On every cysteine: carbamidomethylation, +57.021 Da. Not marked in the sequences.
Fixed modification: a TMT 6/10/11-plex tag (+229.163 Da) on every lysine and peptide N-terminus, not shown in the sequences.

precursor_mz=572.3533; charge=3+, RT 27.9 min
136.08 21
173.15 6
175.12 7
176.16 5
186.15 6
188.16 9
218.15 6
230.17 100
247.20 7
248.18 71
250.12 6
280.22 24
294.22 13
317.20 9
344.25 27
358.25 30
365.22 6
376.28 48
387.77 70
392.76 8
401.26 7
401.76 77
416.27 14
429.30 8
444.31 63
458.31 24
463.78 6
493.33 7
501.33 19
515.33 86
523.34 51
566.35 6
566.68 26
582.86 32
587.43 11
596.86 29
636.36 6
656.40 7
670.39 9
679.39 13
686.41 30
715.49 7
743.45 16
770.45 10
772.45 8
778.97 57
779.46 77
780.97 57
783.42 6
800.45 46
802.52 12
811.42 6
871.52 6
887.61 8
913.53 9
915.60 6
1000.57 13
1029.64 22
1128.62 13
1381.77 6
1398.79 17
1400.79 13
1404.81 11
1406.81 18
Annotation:
- 376.28: y1 +K
- 523.34: y2 +F
- 686.41: y3 +Y
- 800.45: y4 +N
- 913.53: y5 +I
- 1000.57: y6 +S
- 1128.62: y7 +Q
- 587.43: b1 +K
- 294.22: b1^2
- 715.49: b2 +Q
- 358.25: b2^2
- 802.52: b3 +S
- 401.76: b3^2
- 915.60: b4 +I
- 458.31: b4^2
- 1029.64: b5 +N
- 515.33: b5^2
- 596.86: b6^2 +Y
- 670.39: b7^2 +F
- 783.42: y4-17
- 392.76: b3-18^2
- 887.61: a4
- 566.35: precursor-18^3
- 566.68: precursor-17^3
- 136.08: imm Y
- 230.17: intact tag
Possible sequences:
  KQSINYFK: 99%
Modified residues: only the fixed ones
Formula: C72[13C]12H134N15[15N]3O19
Error: -0.3 ppm
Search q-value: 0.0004
Measured neutral mass: 1714.038 Da

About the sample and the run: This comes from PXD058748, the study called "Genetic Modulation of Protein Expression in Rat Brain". Taxonomy: Rattus norvegicus. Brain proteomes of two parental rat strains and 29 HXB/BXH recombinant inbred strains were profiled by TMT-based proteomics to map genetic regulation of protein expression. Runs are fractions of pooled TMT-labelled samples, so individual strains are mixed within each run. Conditions of this sample: material: whole brain. For digestion, trypsin was used. Spectra were acquired by HCD fragmentation; the instrument was Orbitrap Fusion.